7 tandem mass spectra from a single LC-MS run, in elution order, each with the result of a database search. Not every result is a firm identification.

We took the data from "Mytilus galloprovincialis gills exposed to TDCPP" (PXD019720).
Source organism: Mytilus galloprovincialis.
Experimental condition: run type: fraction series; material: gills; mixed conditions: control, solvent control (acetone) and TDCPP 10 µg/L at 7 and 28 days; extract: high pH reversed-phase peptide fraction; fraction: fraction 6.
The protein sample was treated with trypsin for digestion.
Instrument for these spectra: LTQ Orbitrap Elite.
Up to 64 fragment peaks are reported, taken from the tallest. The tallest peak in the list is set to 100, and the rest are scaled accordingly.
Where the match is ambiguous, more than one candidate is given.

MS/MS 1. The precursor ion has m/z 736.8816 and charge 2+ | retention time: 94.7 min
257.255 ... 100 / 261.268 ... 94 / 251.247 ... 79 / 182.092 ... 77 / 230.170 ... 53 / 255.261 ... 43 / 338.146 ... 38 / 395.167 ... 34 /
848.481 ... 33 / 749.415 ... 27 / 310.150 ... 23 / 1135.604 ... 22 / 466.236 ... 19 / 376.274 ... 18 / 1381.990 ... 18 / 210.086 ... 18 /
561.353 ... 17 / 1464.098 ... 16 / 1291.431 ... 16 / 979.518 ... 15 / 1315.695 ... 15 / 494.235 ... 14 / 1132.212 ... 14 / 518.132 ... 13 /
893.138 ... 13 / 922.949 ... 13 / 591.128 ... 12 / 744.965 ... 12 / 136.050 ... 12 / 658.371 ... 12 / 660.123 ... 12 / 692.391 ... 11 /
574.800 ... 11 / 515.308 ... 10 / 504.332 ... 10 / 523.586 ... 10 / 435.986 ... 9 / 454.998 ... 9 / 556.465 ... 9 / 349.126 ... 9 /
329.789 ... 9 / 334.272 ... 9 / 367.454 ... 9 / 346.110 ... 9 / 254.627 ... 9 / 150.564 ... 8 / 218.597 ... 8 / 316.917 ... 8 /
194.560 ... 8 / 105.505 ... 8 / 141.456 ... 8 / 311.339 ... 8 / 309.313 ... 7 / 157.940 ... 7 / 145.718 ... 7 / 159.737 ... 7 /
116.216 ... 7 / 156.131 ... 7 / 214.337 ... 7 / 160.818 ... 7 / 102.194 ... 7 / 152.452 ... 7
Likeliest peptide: unassigned

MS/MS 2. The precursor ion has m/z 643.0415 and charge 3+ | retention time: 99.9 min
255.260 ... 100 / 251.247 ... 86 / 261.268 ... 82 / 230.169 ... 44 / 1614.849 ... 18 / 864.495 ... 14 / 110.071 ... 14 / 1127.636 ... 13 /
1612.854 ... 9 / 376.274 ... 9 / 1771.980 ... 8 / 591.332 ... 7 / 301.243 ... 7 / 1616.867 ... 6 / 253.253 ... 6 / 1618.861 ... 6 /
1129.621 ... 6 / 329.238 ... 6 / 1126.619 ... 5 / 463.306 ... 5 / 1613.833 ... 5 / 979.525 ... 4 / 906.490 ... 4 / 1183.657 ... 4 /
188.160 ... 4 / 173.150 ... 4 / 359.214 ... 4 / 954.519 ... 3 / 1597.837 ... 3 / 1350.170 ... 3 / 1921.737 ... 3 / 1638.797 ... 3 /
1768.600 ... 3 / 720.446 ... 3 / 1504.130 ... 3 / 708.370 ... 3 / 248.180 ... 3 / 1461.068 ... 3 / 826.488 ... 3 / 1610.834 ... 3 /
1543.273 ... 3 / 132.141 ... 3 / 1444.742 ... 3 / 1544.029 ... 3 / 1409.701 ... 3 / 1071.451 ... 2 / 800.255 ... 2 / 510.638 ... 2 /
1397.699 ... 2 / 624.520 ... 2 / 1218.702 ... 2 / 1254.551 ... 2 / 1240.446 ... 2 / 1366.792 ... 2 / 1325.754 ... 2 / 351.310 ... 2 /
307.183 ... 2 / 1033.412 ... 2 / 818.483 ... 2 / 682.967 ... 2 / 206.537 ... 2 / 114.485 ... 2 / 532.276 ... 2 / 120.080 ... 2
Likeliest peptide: [TMT6plex]-VFDK[TMT6plex]DGSGSISK[TMT6plex] - fairly high, 90%
Fragment annotation:
255.260 ... 100 ? / 251.247 ... 86 ? / 261.268 ... 82 ? / 230.169 ... 44 whole tag / 1614.849 ... 18 ? / 864.495 ... 14 y(7) / 110.071 ... 14 ? / 1127.636 ... 13 ? /
1612.854 ... 9 ? / 376.274 ... 9 y(1) / 1771.980 ... 8 ? / 591.332 ... 7 b(3) / 301.243 ... 7 a(1) / 1616.867 ... 6 ? / 253.253 ... 6 ? / 1618.861 ... 6 ? /
1129.621 ... 6 ? / 329.238 ... 6 b(1) / 1126.619 ... 5 ? / 463.306 ... 5 y(2) / 1613.833 ... 5 ? / 979.525 ... 4 y(8) / 906.490 ... 4 ? / 1183.657 ... 4 ? /
188.160 ... 4 ? / 173.150 ... 4 ? / 359.214 ... 4 ? / 954.519 ... 3 ? / 1597.837 ... 3 ? / 1350.170 ... 3 ? / 1921.737 ... 3 ? / 1638.797 ... 3 ? /
1768.600 ... 3 ? / 720.446 ... 3 y(5) / 1504.130 ... 3 ? / 708.370 ... 3 ? / 248.180 ... 3 ? / 1461.068 ... 3 ? / 826.488 ... 3 ? / 1610.834 ... 3 ? /
1543.273 ... 3 ? / 132.141 ... 3 ? / 1444.742 ... 3 ? / 1544.029 ... 3 ? / 1409.701 ... 3 ? / 1071.451 ... 2 ? / 800.255 ... 2 ? / 510.638 ... 2 ? /
1397.699 ... 2 ? / 624.520 ... 2 ? / 1218.702 ... 2 ? / 1254.551 ... 2 ? / 1240.446 ... 2 ? / 1366.792 ... 2 ? / 1325.754 ... 2 ? / 351.310 ... 2 ? /
307.183 ... 2 ? / 1033.412 ... 2 ? / 818.483 ... 2 ? / 682.967 ... 2 ? / 206.537 ... 2 ? / 114.485 ... 2 ? / 532.276 ... 2 ? / 120.080 ... 2 immonium F

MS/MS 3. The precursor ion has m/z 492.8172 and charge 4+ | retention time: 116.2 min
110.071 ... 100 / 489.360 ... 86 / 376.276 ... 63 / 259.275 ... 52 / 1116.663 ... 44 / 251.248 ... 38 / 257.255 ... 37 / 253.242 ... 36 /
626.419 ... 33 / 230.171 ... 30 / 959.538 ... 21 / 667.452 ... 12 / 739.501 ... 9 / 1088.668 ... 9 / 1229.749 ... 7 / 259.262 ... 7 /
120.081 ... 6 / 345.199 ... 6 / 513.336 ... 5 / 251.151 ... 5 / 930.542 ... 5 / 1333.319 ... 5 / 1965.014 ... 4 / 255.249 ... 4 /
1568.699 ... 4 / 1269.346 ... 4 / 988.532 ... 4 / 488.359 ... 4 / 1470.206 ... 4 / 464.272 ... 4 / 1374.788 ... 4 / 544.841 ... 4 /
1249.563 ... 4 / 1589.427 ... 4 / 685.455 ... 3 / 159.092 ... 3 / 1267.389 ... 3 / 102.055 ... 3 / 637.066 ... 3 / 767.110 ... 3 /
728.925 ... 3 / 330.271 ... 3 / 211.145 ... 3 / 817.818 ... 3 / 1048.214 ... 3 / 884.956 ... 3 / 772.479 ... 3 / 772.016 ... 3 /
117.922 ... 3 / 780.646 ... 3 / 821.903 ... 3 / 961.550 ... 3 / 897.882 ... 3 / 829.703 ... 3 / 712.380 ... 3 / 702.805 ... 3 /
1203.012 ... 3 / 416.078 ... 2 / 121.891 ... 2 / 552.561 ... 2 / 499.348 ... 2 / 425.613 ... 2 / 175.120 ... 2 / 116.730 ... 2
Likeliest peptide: [TMT6plex]-TK[TMT6plex]IEGEILHLK[TMT6plex] - medium, 80%; something else - very low, 20%
Fragment annotation:
110.071 ... 100 immonium H / 489.360 ... 86 y(2) / 376.276 ... 63 y(1) / 259.275 ... 52 ? / 1116.663 ... 44 b(6) / 251.248 ... 38 ? / 257.255 ... 37 ? / 253.242 ... 36 ? /
626.419 ... 33 y(3) / 230.171 ... 30 whole tag / 959.538 ... 21 ? / 667.452 ... 12 ? / 739.501 ... 9 y(4) / 1088.668 ... 9 a(6) / 1229.749 ... 7 b(7) / 259.262 ... 7 ? /
120.081 ... 6 ? / 345.199 ... 6 ? / 513.336 ... 5 ? / 251.151 ... 5 LH internal / 930.542 ... 5 ? / 1333.319 ... 5 ? / 1965.014 ... 4 ? / 255.249 ... 4 ? /
1568.699 ... 4 ? / 1269.346 ... 4 ? / 988.532 ... 4 ? / 488.359 ... 4 ? / 1470.206 ... 4 ? / 464.272 ... 4 ? / 1374.788 ... 4 ? / 544.841 ... 4 ? /
1249.563 ... 4 ? / 1589.427 ... 4 ? / 685.455 ... 3 ? / 159.092 ... 3 ? / 1267.389 ... 3 ? / 102.055 ... 3 immonium E / 637.066 ... 3 ? / 767.110 ... 3 ? /
728.925 ... 3 ? / 330.271 ... 3 ? / 211.145 ... 3 ? / 817.818 ... 3 ? / 1048.214 ... 3 ? / 884.956 ... 3 ? / 772.479 ... 3 ? / 772.016 ... 3 ? /
117.922 ... 3 ? / 780.646 ... 3 ? / 821.903 ... 3 ? / 961.550 ... 3 ? / 897.882 ... 3 ? / 829.703 ... 3 ? / 712.380 ... 3 ? / 702.805 ... 3 ? /
1203.012 ... 3 ? / 416.078 ... 2 ? / 121.891 ... 2 ? / 552.561 ... 2 ? / 499.348 ... 2 ? / 425.613 ... 2 ? / 175.120 ... 2 ? / 116.730 ... 2 ?

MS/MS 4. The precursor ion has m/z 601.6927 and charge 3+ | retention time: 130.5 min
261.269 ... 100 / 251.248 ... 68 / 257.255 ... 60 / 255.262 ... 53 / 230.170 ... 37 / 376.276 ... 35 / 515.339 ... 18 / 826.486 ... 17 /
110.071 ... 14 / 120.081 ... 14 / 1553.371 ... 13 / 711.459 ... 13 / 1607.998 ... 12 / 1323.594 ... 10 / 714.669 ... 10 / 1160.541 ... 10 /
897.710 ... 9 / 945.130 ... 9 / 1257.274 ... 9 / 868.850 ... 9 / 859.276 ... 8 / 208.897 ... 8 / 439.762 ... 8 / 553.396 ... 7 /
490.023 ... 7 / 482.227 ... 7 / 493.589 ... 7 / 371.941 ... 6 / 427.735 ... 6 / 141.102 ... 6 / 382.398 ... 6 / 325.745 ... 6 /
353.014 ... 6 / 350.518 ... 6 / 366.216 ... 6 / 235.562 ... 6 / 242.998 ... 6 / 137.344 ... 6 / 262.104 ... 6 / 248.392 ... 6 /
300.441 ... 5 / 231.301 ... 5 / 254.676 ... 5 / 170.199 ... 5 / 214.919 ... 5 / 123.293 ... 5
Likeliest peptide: [TMT6plex]-LTAPVDVSSNTLK[TMT6plex] - medium, 80%; something else - very low, 20%
Fragment annotation:
261.269 ... 100 ? / 251.248 ... 68 ? / 257.255 ... 60 ? / 255.262 ... 53 ? / 230.170 ... 37 whole tag / 376.276 ... 35 y(1) / 515.339 ... 18 b(3) / 826.486 ... 17 b(6) /
110.071 ... 14 ? / 120.081 ... 14 ? / 1553.371 ... 13 ? / 711.459 ... 13 b(5) / 1607.998 ... 12 ? / 1323.594 ... 10 ? / 714.669 ... 10 ? / 1160.541 ... 10 ? /
897.710 ... 9 ? / 945.130 ... 9 ? / 1257.274 ... 9 ? / 868.850 ... 9 ? / 859.276 ... 8 ? / 208.897 ... 8 ? / 439.762 ... 8 y(6)(2+) / 553.396 ... 7 ? /
490.023 ... 7 ? / 482.227 ... 7 ? / 493.589 ... 7 ? / 371.941 ... 6 ? / 427.735 ... 6 ? / 141.102 ... 6 ? / 382.398 ... 6 ? / 325.745 ... 6 ? /
353.014 ... 6 ? / 350.518 ... 6 ? / 366.216 ... 6 ? / 235.562 ... 6 ? / 242.998 ... 6 ? / 137.344 ... 6 ? / 262.104 ... 6 ? / 248.392 ... 6 ? /
300.441 ... 5 ? / 231.301 ... 5 ? / 254.676 ... 5 ? / 170.199 ... 5 ? / 214.919 ... 5 ? / 123.293 ... 5 ?

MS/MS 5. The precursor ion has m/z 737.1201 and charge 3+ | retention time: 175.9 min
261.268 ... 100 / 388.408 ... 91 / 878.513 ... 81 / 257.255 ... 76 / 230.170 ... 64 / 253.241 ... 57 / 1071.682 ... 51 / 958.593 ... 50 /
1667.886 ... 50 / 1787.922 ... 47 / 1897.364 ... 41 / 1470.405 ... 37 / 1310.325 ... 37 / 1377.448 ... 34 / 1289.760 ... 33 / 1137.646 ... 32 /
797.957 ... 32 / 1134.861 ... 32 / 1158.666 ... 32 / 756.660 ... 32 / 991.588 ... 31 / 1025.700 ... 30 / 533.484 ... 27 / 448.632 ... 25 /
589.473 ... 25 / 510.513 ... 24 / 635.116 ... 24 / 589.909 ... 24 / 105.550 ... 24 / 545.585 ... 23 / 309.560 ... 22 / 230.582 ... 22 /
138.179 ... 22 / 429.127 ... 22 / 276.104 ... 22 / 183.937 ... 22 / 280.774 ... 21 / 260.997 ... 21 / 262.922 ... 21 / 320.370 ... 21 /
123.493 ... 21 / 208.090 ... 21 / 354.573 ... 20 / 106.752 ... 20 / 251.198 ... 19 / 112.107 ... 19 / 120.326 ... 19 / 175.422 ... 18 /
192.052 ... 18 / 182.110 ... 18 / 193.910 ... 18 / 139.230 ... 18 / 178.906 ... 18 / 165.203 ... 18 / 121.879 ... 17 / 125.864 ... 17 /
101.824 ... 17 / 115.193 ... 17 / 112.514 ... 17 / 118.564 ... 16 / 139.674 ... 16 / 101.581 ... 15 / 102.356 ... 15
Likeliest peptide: [TMT6plex]-K[TMT6plex]IEEIFIPLEYK[TMT6plex] - low, 45%; something else - low, 55%
Fragment annotation:
261.268 ... 100 ? / 388.408 ... 91 ? / 878.513 ... 81 y(5) / 257.255 ... 76 ? / 230.170 ... 64 whole tag / 253.241 ... 57 ? / 1071.682 ... 51 b(5) / 958.593 ... 50 b(4) /
1667.886 ... 50 ? / 1787.922 ... 47 ? / 1897.364 ... 41 ? / 1470.405 ... 37 ? / 1310.325 ... 37 ? / 1377.448 ... 34 ? / 1289.760 ... 33 ? / 1137.646 ... 32 ? /
797.957 ... 32 ? / 1134.861 ... 32 ? / 1158.666 ... 32 ? / 756.660 ... 32 ? / 991.588 ... 31 y(6) / 1025.700 ... 30 ? / 533.484 ... 27 ? / 448.632 ... 25 ? /
589.473 ... 25 ? / 510.513 ... 24 ? / 635.116 ... 24 ? / 589.909 ... 24 ? / 105.550 ... 24 ? / 545.585 ... 23 ? / 309.560 ... 22 ? / 230.582 ... 22 ? /
138.179 ... 22 ? / 429.127 ... 22 ? / 276.104 ... 22 ? / 183.937 ... 22 ? / 280.774 ... 21 ? / 260.997 ... 21 ? / 262.922 ... 21 ? / 320.370 ... 21 ? /
123.493 ... 21 ? / 208.090 ... 21 ? / 354.573 ... 20 ? / 106.752 ... 20 ? / 251.198 ... 19 ? / 112.107 ... 19 ? / 120.326 ... 19 ? / 175.422 ... 18 ? /
192.052 ... 18 ? / 182.110 ... 18 ? / 193.910 ... 18 ? / 139.230 ... 18 ? / 178.906 ... 18 ? / 165.203 ... 18 ? / 121.879 ... 17 ? / 125.864 ... 17 ? /
101.824 ... 17 ? / 115.193 ... 17 ? / 112.514 ... 17 ? / 118.564 ... 16 ? / 139.674 ... 16 ? / 101.581 ... 15 ? / 102.356 ... 15 ?

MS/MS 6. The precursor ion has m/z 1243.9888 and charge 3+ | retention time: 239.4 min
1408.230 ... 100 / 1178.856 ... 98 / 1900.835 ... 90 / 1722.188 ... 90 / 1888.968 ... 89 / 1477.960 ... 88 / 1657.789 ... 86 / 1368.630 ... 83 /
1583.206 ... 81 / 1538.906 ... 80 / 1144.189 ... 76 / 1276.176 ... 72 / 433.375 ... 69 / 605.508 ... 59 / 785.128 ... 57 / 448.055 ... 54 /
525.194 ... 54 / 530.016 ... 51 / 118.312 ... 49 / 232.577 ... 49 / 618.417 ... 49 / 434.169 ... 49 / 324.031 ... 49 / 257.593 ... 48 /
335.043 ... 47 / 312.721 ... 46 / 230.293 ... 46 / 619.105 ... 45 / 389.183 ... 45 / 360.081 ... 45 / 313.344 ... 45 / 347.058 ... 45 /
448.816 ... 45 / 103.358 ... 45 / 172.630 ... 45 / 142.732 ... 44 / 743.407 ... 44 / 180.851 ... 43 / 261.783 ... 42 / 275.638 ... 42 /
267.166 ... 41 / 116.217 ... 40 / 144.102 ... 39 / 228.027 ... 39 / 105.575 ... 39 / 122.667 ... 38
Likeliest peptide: no confident match

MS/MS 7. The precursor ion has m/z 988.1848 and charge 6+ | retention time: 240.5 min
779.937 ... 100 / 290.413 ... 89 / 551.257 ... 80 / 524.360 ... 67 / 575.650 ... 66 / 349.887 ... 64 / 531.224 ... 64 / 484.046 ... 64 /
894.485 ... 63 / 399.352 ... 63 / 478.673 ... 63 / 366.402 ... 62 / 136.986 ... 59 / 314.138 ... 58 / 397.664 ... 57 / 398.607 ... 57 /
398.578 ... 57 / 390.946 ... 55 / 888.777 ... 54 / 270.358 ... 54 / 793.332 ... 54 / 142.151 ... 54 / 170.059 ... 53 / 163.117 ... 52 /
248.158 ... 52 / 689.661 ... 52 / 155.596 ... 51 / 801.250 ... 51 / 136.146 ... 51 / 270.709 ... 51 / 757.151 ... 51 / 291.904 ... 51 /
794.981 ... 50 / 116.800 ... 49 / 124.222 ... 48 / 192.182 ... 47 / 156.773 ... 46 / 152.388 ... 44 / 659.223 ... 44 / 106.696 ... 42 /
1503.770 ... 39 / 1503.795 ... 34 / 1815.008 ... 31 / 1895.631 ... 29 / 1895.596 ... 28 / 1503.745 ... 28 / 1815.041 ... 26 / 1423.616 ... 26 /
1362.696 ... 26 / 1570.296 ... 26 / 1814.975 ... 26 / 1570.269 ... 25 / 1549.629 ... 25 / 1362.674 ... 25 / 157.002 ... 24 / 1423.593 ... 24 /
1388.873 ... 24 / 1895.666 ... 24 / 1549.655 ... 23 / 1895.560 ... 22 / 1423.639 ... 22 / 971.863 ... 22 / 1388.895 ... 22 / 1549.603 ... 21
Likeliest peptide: none found